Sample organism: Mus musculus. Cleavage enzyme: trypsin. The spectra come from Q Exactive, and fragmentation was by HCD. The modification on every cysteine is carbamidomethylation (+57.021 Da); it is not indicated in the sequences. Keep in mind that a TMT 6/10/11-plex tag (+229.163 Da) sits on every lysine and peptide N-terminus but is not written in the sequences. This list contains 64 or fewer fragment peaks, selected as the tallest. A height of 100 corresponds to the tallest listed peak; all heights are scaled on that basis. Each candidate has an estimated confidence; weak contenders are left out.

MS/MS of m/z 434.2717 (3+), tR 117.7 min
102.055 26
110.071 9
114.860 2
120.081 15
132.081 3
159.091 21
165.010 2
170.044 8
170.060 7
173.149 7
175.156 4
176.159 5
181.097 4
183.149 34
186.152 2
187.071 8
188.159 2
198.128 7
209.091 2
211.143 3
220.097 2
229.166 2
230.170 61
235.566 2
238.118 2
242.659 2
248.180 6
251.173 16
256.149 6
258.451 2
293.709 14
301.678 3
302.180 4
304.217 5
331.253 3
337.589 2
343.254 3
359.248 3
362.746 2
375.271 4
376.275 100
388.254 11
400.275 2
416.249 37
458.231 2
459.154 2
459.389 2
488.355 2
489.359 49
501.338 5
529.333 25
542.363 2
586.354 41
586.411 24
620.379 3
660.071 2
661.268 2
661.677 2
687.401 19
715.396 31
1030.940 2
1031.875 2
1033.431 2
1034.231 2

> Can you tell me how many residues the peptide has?
It contains 7 residues.

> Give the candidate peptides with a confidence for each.
WLGEPIK [highly likely, 95%]

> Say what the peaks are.
102.06 -> imm E, 159.09 -> imm W, 183.15 -> internal-PI-CO, 187.07 -> internal-GE, 211.14 -> internal-PI, 230.17 -> intact tag, 293.71 -> y(3)++, 359.25 -> y(1)-NH3, 376.28 -> y(1), 388.25 -> a(1), 416.25 -> b(1), 489.36 -> y(2), 501.34 -> a(2), 529.33 -> b(2), 586.35 -> b(3), 586.41 -> y(3), 687.40 -> a(4), 715.40 -> b(4)

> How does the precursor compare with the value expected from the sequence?
Expected m/z 434.2725; deviation -1.8 ppm.

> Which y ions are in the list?
y1, y2 and y3.